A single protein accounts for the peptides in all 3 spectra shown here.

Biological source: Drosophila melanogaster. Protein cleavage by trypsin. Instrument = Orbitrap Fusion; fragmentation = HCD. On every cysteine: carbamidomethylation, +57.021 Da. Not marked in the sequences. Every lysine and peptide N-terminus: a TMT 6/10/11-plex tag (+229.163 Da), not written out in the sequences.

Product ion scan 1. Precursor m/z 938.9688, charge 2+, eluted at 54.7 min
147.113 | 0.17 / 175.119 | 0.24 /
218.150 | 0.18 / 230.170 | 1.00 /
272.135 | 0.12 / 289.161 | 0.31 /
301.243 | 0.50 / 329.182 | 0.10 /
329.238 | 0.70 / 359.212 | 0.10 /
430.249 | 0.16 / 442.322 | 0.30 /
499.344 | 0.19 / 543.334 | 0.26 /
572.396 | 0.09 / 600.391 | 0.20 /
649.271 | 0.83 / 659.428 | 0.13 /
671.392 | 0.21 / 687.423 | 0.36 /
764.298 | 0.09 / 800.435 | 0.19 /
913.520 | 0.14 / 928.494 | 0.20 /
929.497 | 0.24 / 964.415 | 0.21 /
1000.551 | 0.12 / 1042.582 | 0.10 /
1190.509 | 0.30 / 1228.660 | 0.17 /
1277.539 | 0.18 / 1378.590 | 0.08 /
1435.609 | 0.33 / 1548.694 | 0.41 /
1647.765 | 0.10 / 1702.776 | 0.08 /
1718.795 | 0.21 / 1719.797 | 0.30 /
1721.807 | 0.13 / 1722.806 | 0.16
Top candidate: VLGTSPESIDCAENR
Reliability: near certain
Explained peaks: y1 +R at 175.119; y2 +N at 289.161; y5 +CAE at 649.271; y6 +D at 764.298; y8 +SI at 964.415; y10 +PE at 1190.509; y11 +S at 1277.539; y12 +T at 1378.590; y13 +G at 1435.609; y14 +L at 1548.694; b1 +V at 329.238; b2 +L at 442.322; b3 +G at 499.344; b4 +T at 600.391; b5 +S at 687.423; b7 +PE at 913.520; b8 +S at 1000.551; b10 +ID at 1228.660; y2-NH3 at 272.135; a1 at 301.243; a4 at 572.396; a5 at 659.428; intact tag at 230.170

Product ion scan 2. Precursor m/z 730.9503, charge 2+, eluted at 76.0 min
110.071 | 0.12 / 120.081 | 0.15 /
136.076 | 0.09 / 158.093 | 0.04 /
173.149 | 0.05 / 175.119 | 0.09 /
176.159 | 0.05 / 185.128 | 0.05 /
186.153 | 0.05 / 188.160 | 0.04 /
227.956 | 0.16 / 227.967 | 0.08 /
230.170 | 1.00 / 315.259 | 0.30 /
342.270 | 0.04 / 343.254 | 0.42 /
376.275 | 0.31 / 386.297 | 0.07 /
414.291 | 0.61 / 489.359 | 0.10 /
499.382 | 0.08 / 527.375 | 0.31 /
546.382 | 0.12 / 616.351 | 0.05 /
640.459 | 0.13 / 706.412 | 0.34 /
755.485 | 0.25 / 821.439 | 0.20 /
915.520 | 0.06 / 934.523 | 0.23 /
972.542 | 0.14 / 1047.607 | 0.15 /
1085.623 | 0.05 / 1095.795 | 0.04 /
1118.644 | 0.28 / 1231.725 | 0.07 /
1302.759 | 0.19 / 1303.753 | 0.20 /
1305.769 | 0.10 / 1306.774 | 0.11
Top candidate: IAILDCGLK
Reliability: near certain
Explained peaks: y1 +K at 376.275; y2 +L at 489.359; y3 +G at 546.382; y4 +C at 706.412; y5 +D at 821.439; y6 +L at 934.523; y7 +I at 1047.607; y8 +A at 1118.644; b1 +I at 343.254; b2 +A at 414.291; b3 +I at 527.375; b4 +L at 640.459; b5 +D at 755.485; b6 +C at 915.520; b7 +G at 972.542; b8 +L at 1085.623; a1 at 315.259; a2 at 386.297; a3 at 499.382; AI internal at 185.128; intact tag at 230.170

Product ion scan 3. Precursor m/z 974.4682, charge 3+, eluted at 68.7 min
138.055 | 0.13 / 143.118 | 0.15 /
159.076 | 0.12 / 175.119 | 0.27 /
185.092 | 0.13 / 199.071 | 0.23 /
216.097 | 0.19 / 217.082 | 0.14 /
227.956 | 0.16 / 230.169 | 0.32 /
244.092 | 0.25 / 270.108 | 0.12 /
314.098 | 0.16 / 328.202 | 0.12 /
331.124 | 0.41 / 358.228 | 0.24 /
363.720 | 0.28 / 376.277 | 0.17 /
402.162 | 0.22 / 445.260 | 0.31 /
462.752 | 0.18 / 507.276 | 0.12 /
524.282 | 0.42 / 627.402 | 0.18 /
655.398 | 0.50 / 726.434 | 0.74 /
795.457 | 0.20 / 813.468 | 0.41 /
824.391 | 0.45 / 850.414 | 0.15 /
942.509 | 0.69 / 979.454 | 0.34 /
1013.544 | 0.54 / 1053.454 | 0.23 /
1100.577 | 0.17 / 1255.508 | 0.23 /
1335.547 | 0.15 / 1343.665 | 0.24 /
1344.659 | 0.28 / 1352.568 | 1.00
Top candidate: QSPLASEASQDLLPSDNDANDTFTR
Reliability: near certain
Explained peaks: y1 +R at 175.119; y4 +TFT at 524.282; y7 +AND at 824.391; y9 +ND at 1053.454; y11 +SD at 1255.508; y12 +P at 1352.568; b1 +Q at 358.228; b2 +S at 445.260; b4 +PL at 655.398; b5 +A at 726.434; b6 +S at 813.468; b7 +E at 942.509; b8 +A at 1013.544; b9 +S at 1100.577; b11 +QD at 1343.665; y12-NH3 at 1335.547; b6-H2O at 795.457; a4 at 627.402; AS internal at 159.076; SP internal at 185.092; SE-H2O internal at 199.071; SQ internal at 216.097; SE internal at 217.082; QD internal at 244.092; SQD internal at 331.124; ASQD internal at 402.162; intact tag at 230.169; b11 13C at 1344.659

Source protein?
Multifunctional protein r (r, P05990).